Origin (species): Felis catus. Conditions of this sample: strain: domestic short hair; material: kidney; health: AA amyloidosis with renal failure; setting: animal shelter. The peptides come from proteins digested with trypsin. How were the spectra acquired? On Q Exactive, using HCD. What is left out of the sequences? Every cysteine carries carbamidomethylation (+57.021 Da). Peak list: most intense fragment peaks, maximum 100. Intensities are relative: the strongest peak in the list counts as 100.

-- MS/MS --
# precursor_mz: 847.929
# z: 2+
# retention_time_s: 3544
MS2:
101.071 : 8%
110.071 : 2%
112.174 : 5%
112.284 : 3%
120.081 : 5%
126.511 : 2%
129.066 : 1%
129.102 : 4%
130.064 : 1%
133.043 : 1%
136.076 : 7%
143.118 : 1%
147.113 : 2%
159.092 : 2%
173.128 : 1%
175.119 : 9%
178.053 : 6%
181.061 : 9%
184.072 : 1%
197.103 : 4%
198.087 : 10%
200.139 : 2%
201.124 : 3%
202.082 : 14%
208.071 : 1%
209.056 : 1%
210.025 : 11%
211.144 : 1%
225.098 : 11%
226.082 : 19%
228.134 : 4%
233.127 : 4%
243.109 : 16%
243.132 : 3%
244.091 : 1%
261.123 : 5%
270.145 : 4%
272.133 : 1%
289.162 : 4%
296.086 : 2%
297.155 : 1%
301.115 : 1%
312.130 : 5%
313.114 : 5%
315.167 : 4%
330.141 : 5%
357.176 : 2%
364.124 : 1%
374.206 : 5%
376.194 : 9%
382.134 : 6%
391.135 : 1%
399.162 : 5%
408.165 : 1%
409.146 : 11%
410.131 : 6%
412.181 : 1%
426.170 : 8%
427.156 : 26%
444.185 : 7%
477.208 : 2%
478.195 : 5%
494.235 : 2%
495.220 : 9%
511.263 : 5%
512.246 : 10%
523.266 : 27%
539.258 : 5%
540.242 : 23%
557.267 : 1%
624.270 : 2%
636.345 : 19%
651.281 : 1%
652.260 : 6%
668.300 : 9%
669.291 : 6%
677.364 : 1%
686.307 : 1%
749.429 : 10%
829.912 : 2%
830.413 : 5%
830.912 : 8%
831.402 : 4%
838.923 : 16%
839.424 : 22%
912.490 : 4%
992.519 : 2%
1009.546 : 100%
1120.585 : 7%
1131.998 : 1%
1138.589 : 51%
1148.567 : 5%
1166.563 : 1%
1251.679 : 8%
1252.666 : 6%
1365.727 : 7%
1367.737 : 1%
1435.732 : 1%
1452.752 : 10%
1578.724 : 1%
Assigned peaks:
| m/z | ion |
|---|---|
| 101.071 | a1 |
| 120.081 | F immonium |
| 136.076 | Y immonium |
| 175.119 | y1 |
| 184.072 | internal NS-H2O |
| 200.139 | internal NI-CO |
| 202.082 | internal NS |
| 225.098 | b2-H2O |
| 226.082 | b2-NH3 |
| 228.134 | internal NI |
| 233.127 | internal PY-CO |
| 243.109 | b2 |
| 243.132 | internal IE |
| 261.123 | internal PY |
| 272.133 | y2-NH3 |
| 289.162 | y2 |
| 297.155 | internal SNI-H2O |
| 312.130 | b3-H2O |
| 313.114 | b3-NH3 |
| 315.167 | internal SNI |
| 330.141 | b3 |
| 357.176 | internal NIE |
| 374.206 | internal PYL |
| 376.194 | y3 |
| 426.170 | b4-H2O |
| 427.156 | b4-NH3 |
| 444.185 | b4 |
| 523.266 | y4 |
| 539.258 | b5-H2O |
| 540.242 | b5-NH3 |
| 557.267 | b5 |
| 636.345 | y5 |
| 668.300 | b6-H2O |
| 669.291 | b6-NH3 |
| 686.307 | b6 |
| 749.429 | y6 |
| 838.923 | prec-H2O^2 |
| 839.424 | prec-NH3^2 |
| 912.490 | y7 |
| 992.519 | y8-NH3 |
| 1009.546 | y8 |
| 1120.585 | y9-H2O |
| 1138.589 | y9 |
| 1251.679 | y10 |
| 1365.727 | y11 |
| 1435.732 | y12-NH3 |
| 1452.752 | y12 |
Interpretation: QNSNIEPYLIFSNR
Chance of being right: 0.99
Theoretical neutral mass: 1693.8424 Da | Intensity explained: 73% | Cleavages seen: 12 of 13 | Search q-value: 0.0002 | Source protein: EGF-like domain-containing protein (LRP2, A0ABI8A380) | Protein positions: 3193-3206 | Neutral mass: 1693.843 Da | Order not shown by the fragments: Q1-N2